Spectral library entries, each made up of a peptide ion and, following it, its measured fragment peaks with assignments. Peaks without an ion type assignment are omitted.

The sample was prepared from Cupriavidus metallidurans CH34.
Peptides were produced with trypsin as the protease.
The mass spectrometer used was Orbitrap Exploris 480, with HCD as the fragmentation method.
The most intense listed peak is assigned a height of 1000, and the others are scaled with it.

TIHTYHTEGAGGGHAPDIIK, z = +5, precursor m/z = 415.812
187.14 -- 1000 (y3(2+))
520.74 -- 405 (b9(2+))
482.76 -- 398 (y10(2+))
260.20 -- 336 (y2)
585.36 -- 285 (y5)
326.17 -- 281 (int. PDI)
213.09 -- 245 (int. PD)
377.19 -- 226 (b6(2+))
511.74 -- 219 (b9-H2O(2+))
454.25 -- 208 (y9(2+))
309.13 -- 199 (int. GGGH)
397.23 -- 183 (y7(2+))
251.15 -- 173 (int. IH)
209.10 -- 172 (int. HA)
656.40 -- 164 (y6)
427.71 -- 162 (b7(2+))
418.71 -- 148 (b7-H2O(2+))
284.12 -- 140 (int. APD)
402.18 -- 135 (int. HTY)
373.28 -- 128 (y3)
215.14 -- 122 (b2)
Reliability: 99%

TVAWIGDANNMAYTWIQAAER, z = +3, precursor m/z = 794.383
201.12 -- 1000 (b2)
175.12 -- 906 (y1)
173.13 -- 802 (a2)
687.38 -- 797 (y6)
574.29 -- 674 (y5)
974.51 -- 669 (y8)
873.46 -- 486 (y7)
571.33 -- 403 (b5)
272.16 -- 396 (b3)
446.24 -- 379 (y4)
1137.56 -- 366 (y9)
304.16 -- 278 (y2)
Reliability: 99%

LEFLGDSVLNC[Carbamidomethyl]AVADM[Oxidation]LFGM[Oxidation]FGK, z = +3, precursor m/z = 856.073
243.13 -- 1000 (b2)
215.14 -- 735 (a2)
1084.51 -- 446 (y10-CH4SO)
555.26 -- 422 (y5)
861.44 -- 335 (b8)
351.20 -- 334 (y3)
702.33 -- 297 (y6)
638.33 -- 291 (y6-CH4SO)
1148.51 -- 254 (y10)
491.26 -- 250 (y5-CH4SO)
200.14 -- 232 (int. LN-CO)
204.13 -- 231 (y2)
228.13 -- 208 (int. LN)
390.20 -- 208 (b3)
1077.48 -- 194 (y9)
675.34 -- 184 (b6)
357.18 -- 172 (int. AVAD)
Reliability: 99%